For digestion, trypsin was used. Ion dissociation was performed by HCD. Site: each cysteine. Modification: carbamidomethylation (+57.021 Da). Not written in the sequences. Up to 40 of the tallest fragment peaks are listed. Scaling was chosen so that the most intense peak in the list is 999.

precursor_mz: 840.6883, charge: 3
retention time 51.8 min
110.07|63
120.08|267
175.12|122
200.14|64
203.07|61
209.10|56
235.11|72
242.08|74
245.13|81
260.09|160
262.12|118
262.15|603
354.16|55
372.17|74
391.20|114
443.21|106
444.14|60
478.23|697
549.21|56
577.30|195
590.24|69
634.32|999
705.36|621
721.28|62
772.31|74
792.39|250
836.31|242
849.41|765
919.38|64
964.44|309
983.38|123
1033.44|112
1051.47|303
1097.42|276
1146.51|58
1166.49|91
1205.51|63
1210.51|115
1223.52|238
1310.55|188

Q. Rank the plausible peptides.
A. FSHAM[+15.9949]MDFNLSGDSDGSAGVSESR
Match confidence: 90%
Not ruled out: FSHAMM[+15.9949]DFNLSGDSDGSAGVSESR, probability 10%

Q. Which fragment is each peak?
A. 634.32 -> y(6); 849.41 -> y(9); 478.23 -> y(4); 705.36 -> y(7); 262.15 -> y(2); 964.44 -> y(10); 1051.47 -> y(11); 1097.42 -> b(9); 120.08 -> Imm-F; 792.39 -> y(8); 836.31 -> b(7); 1223.52 -> y(13); 577.30 -> y(5); 1310.55 -> y(14); 260.09 -> int. SGD; 983.38 -> b(8); 175.12 -> y(1); 262.12 -> int. FN; 1210.51 -> b(10); 391.20 -> y(3); 443.21 -> b(4); 1166.49 -> y(12); 245.13 -> y(2)-NH3; 242.08 -> int. SGD-H2O; 372.17 -> b(3); 772.31 -> b(7)-CH4SO; 235.11 -> b(2); 590.24 -> b(5); 919.38 -> b(8)-CH4SO; 110.07 -> Imm-H; 1205.51 -> y(13)-H2O; 721.28 -> b(6); 203.07 -> int. DS; 1146.51 -> b(10)-CH4SO; 549.21 -> b(9) 2+; 209.10 -> int. HA; 354.16 -> b(3)-H2O

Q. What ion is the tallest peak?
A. You are looking at y(6) at m/z 634.32, which corresponds to the last 6 residues (GVSESR), charge 1+.

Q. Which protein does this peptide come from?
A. Transcription factor SOX-5 (SOX5, P35711), residues 518 to 541.